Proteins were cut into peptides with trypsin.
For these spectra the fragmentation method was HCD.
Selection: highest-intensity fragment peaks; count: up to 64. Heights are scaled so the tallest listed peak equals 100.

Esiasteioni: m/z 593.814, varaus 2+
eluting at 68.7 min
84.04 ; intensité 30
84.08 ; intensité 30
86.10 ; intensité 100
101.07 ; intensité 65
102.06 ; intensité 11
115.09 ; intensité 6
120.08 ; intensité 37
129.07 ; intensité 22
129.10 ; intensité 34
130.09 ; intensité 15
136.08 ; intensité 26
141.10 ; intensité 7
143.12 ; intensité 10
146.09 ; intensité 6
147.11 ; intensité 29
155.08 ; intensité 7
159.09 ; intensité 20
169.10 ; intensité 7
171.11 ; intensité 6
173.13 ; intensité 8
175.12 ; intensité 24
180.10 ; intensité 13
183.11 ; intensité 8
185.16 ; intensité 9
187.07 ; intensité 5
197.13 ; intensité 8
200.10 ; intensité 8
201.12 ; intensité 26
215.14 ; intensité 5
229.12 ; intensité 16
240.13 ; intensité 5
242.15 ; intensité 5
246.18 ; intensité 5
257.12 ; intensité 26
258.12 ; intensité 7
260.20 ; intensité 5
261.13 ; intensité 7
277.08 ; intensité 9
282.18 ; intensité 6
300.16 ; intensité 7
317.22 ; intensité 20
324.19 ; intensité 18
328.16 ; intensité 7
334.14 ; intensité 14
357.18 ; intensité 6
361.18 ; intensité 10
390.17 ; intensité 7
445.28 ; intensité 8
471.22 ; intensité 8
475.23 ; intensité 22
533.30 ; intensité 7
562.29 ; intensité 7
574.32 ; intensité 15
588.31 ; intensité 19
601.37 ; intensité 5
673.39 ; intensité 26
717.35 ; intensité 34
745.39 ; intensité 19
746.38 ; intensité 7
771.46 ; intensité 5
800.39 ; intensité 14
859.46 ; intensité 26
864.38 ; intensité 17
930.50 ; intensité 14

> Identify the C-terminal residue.
Lysine [K].

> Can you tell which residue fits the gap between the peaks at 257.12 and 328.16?
Measured gap 71.04 versus residue mass 71.04: a match to alanine (A).

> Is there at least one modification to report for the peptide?
No reportable modification.

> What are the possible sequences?
GAQAWVEQAVK
Match confidence: secure

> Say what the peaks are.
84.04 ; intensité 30 imm(E-H2O)
84.08 ; intensité 30 imm(K-NH3)
86.10 ; intensité 100 unassigned
101.07 ; intensité 65 a2+
102.06 ; intensité 11 imm(E)
115.09 ; intensité 6 unassigned
120.08 ; intensité 37 unassigned
129.07 ; intensité 22 b2+
129.10 ; intensité 34 y1-H2O+
130.09 ; intensité 15 y1-NH3+
136.08 ; intensité 26 unassigned
141.10 ; intensité 7 unassigned
143.12 ; intensité 10 unassigned
146.09 ; intensité 6 unassigned
147.11 ; intensité 29 y1+
155.08 ; intensité 7 unassigned
159.09 ; intensité 20 imm(W)
169.10 ; intensité 7 unassigned
171.11 ; intensité 6 unassigned
173.13 ; intensité 8 unassigned
175.12 ; intensité 24 unassigned
180.10 ; intensité 13 unassigned
183.11 ; intensité 8 unassigned
185.16 ; intensité 9 unassigned
187.07 ; intensité 5 unassigned
197.13 ; intensité 8 unassigned
200.10 ; intensité 8 unassigned
201.12 ; intensité 26 unassigned
215.14 ; intensité 5 unassigned
229.12 ; intensité 16 unassigned
240.13 ; intensité 5 unassigned
242.15 ; intensité 5 unassigned
246.18 ; intensité 5 y2+
257.12 ; intensité 26 b3+
258.12 ; intensité 7 unassigned
260.20 ; intensité 5 unassigned
261.13 ; intensité 7 unassigned
277.08 ; intensité 9 unassigned
282.18 ; intensité 6 unassigned
300.16 ; intensité 7 unassigned
317.22 ; intensité 20 y3+
324.19 ; intensité 18 unassigned
328.16 ; intensité 7 b4+
334.14 ; intensité 14 unassigned
357.18 ; intensité 6 int(VEQ)
361.18 ; intensité 10 unassigned
390.17 ; intensité 7 unassigned
445.28 ; intensité 8 y4+
471.22 ; intensité 8 unassigned
475.23 ; intensité 22 unassigned
533.30 ; intensité 7 unassigned
562.29 ; intensité 7 unassigned
574.32 ; intensité 15 y5+
588.31 ; intensité 19 unassigned
601.37 ; intensité 5 unassigned
673.39 ; intensité 26 y6+
717.35 ; intensité 34 unassigned
745.39 ; intensité 19 unassigned
746.38 ; intensité 7 unassigned
771.46 ; intensité 5 unassigned
800.39 ; intensité 14 unassigned
859.46 ; intensité 26 y7+
864.38 ; intensité 17 unassigned
930.50 ; intensité 14 y8+